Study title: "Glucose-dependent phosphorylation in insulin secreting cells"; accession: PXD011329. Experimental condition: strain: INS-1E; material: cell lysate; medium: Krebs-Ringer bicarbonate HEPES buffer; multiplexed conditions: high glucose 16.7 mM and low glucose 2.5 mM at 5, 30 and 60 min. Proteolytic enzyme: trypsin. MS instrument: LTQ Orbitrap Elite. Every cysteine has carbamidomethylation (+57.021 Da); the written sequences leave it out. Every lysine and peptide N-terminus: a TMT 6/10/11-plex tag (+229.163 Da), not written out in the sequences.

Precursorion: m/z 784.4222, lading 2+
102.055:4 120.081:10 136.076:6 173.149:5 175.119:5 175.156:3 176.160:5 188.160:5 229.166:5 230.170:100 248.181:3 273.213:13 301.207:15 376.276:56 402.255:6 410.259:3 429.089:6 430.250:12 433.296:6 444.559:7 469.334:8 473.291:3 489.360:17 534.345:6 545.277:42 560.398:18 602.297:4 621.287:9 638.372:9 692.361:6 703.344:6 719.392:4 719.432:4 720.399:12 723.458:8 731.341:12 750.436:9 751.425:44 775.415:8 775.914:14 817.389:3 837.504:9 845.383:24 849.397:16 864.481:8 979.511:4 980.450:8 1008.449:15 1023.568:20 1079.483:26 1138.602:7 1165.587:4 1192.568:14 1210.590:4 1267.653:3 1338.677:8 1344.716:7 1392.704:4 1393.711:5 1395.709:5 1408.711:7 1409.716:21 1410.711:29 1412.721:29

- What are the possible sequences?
  AEDGENYAIK
Probability: 0.99

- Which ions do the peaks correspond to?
  376.276 [y1], 489.360 [y2], 560.398 [y3], 723.458 [y4], 837.504 [y5], 1023.568 [y7], 1138.602 [y8], 301.207 [b1], 430.250 [b2], 545.277 [b3], 602.297 [b4], 731.341 [b5], 845.383 [b6], 1008.449 [b7], 1079.483 [b8], 1192.568 [b9], 273.213 [a1], 402.255 [a2], 703.344 [a5], 817.389 [a6], 980.450 [a7], 775.415 [precursor-H2O²⁺], 775.914 [precursor-NH3²⁺], 102.055 [imm(E)], 136.076 [imm(Y)], 230.170 [intact tag]

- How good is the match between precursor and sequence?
  By calculation the m/z is 784.4220, which means an error of +0.2 ppm.

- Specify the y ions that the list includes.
  y1, y2, y3, y4, y5, y7 and y8.

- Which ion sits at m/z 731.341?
  The ion b5 gives the peak at m/z 731.341; it corresponds to the first 5 residues (AEDGE), charge 1+.